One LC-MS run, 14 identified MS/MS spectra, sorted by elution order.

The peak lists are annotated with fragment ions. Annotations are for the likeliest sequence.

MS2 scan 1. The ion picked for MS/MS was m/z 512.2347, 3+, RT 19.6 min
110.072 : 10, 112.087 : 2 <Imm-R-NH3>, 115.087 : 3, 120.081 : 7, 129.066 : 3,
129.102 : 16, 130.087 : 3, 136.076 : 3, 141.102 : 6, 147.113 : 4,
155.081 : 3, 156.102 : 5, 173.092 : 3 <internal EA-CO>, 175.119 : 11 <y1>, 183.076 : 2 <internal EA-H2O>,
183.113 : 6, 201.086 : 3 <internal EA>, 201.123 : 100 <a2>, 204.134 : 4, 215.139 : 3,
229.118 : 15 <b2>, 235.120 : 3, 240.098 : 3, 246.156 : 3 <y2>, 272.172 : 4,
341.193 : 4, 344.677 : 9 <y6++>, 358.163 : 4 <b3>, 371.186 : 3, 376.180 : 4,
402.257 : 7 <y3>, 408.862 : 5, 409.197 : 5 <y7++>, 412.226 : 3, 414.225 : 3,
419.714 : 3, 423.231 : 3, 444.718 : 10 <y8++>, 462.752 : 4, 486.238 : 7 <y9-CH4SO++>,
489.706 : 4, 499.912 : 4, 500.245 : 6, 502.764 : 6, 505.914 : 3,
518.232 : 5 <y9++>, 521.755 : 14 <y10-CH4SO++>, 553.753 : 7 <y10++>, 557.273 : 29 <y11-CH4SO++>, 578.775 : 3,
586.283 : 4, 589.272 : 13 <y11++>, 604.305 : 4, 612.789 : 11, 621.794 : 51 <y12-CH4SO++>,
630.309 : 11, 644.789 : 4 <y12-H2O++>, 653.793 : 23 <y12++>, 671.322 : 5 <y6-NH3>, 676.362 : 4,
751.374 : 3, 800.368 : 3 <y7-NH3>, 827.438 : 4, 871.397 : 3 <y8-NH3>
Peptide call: DIEAAM[Oxidation]AEGNDRAR
Reliability: 0.99
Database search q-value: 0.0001; Source protein: Acetate kinase (ackA, Q2RJY3); Protein positions: 285-298; Stretches of unproven order: D1-I2, G9-D11

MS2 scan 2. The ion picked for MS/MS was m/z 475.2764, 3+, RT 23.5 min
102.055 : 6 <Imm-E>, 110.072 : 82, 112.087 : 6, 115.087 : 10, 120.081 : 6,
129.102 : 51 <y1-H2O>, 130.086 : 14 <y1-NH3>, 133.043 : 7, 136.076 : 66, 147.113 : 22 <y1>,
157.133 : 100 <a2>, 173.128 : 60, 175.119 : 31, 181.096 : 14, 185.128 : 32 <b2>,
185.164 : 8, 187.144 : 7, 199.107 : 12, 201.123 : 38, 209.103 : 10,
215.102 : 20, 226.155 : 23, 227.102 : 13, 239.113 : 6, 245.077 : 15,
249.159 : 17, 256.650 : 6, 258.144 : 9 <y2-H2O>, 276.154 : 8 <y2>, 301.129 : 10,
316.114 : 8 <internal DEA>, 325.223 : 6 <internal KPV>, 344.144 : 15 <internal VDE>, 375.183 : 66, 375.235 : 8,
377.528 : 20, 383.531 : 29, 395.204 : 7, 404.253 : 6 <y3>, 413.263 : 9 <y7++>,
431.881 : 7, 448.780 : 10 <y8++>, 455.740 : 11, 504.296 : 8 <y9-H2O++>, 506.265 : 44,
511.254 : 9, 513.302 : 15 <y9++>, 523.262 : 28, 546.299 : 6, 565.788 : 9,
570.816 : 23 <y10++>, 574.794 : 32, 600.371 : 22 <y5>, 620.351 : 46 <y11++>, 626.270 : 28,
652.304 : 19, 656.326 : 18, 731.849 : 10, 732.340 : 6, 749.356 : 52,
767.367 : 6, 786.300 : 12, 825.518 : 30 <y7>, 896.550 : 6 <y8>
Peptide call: ALVDEAPKPVKEK
Reliability: 0.99
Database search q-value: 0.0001; Stretches of unproven order: A1-L2, P7-K8, P9-V10

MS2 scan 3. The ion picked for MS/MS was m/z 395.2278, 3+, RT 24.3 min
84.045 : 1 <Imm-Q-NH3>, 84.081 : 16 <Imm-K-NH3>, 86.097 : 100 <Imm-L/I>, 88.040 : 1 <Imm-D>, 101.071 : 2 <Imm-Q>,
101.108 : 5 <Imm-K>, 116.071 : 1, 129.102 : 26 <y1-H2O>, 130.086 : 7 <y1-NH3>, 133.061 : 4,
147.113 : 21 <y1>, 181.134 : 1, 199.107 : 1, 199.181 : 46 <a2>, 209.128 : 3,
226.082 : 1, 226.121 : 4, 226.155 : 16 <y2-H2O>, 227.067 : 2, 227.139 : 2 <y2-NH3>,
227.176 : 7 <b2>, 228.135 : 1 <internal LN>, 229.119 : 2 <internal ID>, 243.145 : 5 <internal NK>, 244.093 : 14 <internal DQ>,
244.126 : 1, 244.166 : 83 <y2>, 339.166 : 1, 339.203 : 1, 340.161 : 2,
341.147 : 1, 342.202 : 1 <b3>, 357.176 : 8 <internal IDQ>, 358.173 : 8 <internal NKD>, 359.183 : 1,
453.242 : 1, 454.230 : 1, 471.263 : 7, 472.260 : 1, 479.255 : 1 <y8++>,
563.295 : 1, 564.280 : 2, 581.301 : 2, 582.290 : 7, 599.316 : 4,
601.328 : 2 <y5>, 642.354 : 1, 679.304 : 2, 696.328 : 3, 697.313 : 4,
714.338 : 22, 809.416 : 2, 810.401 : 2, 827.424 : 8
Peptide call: LIDQLNKDPK
Reliability: 0.99
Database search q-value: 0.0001; Source protein: Bifunctional protein FolD (folD, Q2RIB4); Protein positions: 81-90; Stretches of unproven order: Q4-L5, N6-D8

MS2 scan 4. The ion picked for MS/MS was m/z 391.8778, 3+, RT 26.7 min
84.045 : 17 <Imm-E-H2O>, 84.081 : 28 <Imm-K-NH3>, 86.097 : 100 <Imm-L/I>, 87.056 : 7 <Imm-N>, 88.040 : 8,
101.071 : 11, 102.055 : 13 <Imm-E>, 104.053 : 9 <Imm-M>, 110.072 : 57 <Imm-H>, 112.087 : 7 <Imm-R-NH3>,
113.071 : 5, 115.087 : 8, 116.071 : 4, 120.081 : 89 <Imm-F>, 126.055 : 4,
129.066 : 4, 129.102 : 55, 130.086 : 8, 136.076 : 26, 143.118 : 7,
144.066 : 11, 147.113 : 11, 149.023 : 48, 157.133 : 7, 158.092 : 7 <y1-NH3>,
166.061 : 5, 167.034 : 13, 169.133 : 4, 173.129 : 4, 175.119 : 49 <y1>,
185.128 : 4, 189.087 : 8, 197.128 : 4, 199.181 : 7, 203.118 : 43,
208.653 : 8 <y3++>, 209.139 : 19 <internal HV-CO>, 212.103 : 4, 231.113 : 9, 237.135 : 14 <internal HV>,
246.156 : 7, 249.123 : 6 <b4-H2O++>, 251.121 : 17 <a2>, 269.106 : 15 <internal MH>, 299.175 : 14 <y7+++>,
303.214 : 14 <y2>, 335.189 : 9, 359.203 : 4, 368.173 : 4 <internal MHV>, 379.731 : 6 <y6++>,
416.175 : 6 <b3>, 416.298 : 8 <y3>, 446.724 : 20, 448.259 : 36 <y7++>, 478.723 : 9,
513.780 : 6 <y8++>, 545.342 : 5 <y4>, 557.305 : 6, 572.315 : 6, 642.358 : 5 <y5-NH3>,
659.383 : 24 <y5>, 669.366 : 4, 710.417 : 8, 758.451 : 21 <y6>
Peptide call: FMHVNELKR
Reliability: 0.99
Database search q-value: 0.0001; Stretches of unproven order: none

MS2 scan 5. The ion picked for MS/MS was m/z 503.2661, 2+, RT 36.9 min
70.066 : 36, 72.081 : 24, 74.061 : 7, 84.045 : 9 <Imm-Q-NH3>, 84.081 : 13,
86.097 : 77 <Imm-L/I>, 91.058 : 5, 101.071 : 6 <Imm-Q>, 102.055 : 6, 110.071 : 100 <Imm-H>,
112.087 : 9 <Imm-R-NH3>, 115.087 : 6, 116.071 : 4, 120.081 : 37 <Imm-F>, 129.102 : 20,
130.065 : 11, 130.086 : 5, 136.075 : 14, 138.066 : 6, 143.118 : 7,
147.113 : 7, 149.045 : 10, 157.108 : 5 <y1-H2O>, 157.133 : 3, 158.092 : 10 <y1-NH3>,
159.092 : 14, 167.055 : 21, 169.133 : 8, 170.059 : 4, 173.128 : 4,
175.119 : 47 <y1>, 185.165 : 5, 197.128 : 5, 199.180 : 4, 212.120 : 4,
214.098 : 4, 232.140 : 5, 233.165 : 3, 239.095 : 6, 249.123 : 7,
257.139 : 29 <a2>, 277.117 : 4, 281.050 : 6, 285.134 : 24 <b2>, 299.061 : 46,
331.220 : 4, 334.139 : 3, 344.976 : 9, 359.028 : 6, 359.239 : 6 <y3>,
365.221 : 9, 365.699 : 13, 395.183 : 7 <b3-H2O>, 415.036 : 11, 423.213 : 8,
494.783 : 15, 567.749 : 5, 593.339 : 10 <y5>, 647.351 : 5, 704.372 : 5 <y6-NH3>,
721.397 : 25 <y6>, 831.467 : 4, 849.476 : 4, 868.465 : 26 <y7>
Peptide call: HFQSFALR
Reliability: 0.99
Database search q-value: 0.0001; Stretches of unproven order: S4-F5, A6-L7

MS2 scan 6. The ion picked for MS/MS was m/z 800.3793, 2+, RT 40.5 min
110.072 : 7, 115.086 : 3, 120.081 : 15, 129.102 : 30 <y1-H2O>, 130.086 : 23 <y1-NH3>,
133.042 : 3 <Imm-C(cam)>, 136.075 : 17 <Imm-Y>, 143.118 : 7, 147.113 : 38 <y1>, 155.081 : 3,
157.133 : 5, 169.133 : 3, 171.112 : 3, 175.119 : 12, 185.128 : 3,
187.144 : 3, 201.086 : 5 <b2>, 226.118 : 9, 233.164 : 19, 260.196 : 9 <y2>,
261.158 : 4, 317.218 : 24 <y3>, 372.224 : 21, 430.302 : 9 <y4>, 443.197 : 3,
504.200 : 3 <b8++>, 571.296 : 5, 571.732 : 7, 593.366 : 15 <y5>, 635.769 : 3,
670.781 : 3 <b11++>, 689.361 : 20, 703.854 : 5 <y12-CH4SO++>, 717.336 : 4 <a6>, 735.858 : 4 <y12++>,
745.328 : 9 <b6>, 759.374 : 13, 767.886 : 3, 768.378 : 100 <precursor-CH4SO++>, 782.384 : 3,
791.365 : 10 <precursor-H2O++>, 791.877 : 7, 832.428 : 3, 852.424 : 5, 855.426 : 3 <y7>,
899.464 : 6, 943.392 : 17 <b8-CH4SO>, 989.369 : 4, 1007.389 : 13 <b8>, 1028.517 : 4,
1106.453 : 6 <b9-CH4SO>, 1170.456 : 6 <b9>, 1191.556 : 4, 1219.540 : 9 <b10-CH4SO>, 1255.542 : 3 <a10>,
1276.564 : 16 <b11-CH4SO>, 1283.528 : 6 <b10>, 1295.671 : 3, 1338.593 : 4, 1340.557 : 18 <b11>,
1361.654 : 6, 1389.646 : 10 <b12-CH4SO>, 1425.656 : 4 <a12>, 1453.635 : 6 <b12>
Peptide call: EAIC[Carbamidomethyl]RDM[Oxidation]DYLGIK
Reliability: 0.99
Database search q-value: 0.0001; Source protein: Acetate kinase (ackA, Q2RJY3); Protein positions: 340-352; Stretches of unproven order: I3-D6, M7-D8

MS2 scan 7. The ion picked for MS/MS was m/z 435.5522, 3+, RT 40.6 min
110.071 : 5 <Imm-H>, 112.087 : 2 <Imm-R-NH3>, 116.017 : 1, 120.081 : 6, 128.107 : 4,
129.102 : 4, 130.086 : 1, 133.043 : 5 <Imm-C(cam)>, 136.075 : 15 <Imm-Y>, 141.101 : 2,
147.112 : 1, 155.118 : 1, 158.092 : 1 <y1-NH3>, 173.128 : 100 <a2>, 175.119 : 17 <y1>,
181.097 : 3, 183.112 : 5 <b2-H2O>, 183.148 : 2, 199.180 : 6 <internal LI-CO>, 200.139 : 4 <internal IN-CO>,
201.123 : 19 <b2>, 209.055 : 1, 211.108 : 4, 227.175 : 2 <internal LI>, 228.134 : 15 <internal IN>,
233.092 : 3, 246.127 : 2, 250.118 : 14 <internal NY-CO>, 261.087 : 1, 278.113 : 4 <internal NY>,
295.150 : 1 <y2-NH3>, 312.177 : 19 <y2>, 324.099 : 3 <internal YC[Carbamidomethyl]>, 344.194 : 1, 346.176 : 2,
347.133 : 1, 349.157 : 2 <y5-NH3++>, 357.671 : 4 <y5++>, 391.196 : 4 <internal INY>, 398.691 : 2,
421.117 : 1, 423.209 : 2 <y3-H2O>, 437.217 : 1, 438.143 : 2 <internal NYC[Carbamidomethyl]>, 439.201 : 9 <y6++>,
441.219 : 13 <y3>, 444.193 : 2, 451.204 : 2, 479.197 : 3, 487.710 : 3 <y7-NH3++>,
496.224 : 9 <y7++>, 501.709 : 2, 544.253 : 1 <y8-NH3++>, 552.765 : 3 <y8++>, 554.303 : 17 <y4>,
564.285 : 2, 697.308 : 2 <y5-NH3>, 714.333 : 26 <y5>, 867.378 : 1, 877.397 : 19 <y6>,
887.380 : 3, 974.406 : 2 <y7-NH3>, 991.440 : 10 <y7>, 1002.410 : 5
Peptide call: SLINYC[Carbamidomethyl]IEHR
Reliability: 0.99
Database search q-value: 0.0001; Stretches of unproven order: S1-L2

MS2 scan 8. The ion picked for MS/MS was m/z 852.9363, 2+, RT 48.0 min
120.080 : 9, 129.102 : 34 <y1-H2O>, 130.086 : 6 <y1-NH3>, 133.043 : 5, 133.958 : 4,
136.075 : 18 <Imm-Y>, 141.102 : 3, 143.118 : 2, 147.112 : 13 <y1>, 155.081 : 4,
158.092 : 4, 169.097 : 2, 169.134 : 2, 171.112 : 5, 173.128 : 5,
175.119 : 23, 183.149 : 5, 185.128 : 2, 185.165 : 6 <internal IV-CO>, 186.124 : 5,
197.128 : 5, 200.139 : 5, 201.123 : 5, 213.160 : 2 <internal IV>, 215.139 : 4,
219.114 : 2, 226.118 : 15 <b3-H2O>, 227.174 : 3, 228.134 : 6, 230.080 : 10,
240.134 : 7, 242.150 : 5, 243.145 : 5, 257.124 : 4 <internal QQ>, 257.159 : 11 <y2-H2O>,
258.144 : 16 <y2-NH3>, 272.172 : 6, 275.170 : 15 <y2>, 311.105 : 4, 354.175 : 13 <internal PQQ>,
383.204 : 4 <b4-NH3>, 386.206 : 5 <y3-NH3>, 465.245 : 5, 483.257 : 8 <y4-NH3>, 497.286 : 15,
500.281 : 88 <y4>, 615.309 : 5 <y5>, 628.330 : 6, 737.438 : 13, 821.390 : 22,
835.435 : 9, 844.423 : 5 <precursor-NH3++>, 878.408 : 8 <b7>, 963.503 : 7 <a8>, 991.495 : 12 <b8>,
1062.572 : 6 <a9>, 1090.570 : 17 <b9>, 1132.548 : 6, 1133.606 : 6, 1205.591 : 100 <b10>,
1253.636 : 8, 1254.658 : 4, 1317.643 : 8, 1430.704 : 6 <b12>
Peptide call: SGVREYWIVDPQQK
Reliability: 0.90
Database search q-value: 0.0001; Stretches of unproven order: S1-W7, P11-Q12

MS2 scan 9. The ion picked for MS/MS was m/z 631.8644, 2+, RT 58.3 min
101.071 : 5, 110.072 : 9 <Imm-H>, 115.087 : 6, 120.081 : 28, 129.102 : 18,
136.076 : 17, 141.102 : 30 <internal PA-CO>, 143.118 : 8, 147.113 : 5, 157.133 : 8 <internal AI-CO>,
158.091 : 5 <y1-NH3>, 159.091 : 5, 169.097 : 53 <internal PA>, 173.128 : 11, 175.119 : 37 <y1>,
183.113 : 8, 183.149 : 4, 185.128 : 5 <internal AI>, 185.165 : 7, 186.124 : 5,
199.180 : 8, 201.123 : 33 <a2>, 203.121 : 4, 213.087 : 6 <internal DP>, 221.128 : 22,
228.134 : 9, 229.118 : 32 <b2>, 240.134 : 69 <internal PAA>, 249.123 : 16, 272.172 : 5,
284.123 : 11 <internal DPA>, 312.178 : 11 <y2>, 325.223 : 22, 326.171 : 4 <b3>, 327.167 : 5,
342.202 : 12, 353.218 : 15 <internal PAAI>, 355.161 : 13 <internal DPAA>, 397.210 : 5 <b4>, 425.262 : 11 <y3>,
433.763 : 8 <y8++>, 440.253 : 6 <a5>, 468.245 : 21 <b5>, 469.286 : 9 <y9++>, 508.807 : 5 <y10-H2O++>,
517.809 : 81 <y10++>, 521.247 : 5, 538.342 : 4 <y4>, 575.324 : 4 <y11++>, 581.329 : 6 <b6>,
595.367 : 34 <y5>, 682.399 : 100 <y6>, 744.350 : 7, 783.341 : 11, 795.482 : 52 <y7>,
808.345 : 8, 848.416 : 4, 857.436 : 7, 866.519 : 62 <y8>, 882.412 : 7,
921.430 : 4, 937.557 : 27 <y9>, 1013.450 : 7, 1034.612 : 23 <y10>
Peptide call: LDPAAISGLLHR
Reliability: 0.99
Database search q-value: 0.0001; Stretches of unproven order: none

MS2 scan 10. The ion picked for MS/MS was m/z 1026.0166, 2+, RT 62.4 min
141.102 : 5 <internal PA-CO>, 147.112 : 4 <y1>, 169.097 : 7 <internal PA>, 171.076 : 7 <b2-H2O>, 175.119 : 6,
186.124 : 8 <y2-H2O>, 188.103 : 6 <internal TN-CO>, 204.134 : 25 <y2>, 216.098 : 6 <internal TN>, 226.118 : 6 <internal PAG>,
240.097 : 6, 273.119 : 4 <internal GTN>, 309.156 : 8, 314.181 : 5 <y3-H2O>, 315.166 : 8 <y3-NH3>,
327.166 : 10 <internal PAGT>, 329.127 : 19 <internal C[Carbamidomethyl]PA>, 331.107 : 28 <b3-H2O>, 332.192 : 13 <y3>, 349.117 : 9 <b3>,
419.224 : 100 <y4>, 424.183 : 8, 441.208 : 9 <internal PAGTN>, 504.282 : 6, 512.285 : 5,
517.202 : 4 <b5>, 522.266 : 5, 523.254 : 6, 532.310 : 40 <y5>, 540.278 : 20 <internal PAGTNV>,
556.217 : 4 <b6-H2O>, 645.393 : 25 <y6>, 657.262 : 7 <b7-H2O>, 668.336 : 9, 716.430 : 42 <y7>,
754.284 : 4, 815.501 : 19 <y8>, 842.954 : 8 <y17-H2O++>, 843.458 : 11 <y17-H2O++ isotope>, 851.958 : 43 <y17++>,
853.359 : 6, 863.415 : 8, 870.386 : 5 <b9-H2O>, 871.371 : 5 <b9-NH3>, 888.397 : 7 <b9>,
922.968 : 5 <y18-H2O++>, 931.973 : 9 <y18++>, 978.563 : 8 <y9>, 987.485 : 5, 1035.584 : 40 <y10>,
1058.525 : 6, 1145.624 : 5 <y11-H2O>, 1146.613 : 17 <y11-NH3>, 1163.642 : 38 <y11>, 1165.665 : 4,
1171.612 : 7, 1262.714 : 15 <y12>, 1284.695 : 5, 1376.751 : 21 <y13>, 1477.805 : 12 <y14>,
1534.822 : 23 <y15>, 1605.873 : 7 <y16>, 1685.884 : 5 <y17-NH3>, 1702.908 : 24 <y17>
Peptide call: STC[Carbamidomethyl]PAGTNVQGYVALISQGK
Reliability: 0.99
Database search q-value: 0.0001; Stretches of unproven order: S1-T2

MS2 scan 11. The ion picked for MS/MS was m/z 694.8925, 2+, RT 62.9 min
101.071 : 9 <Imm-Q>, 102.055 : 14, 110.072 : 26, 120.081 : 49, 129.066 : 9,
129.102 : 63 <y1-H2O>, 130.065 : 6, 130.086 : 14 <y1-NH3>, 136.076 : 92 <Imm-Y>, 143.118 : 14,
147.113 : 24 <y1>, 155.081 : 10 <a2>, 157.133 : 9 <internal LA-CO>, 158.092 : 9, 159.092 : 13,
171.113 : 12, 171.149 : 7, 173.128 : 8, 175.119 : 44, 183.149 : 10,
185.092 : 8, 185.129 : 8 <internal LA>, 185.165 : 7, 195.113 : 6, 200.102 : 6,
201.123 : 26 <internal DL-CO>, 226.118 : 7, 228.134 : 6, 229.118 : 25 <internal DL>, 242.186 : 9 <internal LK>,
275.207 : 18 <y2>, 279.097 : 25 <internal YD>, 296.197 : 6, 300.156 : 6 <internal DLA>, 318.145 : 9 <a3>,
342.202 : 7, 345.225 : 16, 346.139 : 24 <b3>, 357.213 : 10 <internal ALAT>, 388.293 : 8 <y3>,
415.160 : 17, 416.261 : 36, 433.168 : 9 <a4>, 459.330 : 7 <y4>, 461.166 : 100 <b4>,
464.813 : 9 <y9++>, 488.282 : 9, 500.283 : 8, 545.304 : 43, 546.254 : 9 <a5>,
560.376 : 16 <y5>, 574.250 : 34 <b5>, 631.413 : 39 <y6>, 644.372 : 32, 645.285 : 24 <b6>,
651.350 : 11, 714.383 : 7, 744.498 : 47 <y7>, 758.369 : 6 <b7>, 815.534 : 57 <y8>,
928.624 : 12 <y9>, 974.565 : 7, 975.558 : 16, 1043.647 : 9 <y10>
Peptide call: [Gln->pyro-Glu]-QAYDLALATALKK
Reliability: 0.99
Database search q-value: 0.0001; Stretches of unproven order: Q1-Y3

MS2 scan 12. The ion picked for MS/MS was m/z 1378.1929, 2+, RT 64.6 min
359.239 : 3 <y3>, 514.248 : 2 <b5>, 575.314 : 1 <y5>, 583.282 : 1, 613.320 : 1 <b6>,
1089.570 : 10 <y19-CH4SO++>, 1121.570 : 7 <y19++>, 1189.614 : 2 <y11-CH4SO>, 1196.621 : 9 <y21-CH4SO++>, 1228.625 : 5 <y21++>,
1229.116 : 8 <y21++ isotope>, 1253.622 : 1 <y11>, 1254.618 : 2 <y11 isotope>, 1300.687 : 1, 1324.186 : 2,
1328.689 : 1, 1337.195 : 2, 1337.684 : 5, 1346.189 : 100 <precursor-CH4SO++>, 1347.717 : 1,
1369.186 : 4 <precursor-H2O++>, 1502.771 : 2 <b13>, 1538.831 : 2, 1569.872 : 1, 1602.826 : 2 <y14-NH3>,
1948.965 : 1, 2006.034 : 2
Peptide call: LADVDVIC[Carbamidomethyl]SYPIRPYTGIM[Oxidation]SELAR
Reliability: 0.90
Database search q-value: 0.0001; Stretches of unproven order: L1-D3, V4-D5, I7-R13, P14-M19, S20-E21, L22-R24

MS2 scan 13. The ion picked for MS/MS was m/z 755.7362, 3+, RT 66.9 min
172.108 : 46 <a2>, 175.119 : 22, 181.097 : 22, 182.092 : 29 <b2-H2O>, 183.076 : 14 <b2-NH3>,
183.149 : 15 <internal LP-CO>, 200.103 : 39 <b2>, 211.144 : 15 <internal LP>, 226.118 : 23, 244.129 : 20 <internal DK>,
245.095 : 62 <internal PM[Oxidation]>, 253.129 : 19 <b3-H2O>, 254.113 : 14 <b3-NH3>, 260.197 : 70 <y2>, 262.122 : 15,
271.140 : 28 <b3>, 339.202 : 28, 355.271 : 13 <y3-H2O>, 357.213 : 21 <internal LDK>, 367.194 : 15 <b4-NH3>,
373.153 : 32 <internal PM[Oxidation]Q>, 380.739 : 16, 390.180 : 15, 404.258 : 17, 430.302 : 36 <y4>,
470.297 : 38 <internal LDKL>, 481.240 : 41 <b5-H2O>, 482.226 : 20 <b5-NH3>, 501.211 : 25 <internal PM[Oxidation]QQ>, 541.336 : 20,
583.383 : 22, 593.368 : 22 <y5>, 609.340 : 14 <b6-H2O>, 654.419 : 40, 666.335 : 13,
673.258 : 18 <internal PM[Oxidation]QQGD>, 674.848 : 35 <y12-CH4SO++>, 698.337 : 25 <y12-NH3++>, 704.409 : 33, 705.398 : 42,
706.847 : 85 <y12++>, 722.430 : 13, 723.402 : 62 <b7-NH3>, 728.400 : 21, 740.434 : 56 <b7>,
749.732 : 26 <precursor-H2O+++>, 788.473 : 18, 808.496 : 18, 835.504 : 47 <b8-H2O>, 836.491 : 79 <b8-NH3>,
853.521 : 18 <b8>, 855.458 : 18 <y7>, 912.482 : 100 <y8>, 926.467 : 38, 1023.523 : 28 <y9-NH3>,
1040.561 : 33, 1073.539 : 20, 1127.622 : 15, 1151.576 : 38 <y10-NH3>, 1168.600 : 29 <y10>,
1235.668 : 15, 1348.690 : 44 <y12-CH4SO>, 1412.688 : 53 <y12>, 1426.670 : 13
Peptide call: QAALDKLLPM[Oxidation]QQGDFYGILK
Reliability: 0.99
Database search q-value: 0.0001; Stretches of unproven order: Q1-A2, L4-L7, P9-M10, D14-F15, G17-I18, L19-K20

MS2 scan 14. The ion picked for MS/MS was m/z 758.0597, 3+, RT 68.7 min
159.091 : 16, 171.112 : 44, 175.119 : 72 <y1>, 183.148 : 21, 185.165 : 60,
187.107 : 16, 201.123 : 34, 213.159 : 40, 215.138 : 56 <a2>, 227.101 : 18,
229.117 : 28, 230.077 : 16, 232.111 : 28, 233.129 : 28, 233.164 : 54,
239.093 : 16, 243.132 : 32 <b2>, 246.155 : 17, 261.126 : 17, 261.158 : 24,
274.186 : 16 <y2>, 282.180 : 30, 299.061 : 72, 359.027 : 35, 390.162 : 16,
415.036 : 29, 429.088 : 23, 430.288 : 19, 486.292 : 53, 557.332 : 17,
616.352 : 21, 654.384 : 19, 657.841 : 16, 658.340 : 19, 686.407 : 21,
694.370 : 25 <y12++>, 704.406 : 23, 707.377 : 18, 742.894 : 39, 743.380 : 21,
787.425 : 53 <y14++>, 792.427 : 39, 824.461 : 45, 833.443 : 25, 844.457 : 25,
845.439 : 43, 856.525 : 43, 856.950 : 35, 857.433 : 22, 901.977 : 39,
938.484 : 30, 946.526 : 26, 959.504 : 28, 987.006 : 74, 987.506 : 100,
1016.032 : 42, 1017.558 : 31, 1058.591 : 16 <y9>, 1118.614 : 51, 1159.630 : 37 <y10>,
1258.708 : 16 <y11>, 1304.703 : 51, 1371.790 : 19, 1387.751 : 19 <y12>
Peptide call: LEDNNLSVEVTDEAKDILVR
Reliability: 0.90
Runners-up: GLEPYEVAVLLQNDDADVRR (prob. 0.05)
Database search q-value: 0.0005; Stretches of unproven order: L1-E2, D3-L6, S7-V8, D12-L18

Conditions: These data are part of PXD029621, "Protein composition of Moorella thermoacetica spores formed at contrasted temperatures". The sample was obtained from Moorella thermoacetica ATCC 39073. Recorded for this sample: strain: ATCC 39073; material: spores; treatment: sporulation at 55 °C; medium: meat liver agar; extract: total spore protein extract. Proteins were cut into peptides with trypsin. Mass spectrometer Exactive Plus, fragmentation HCD.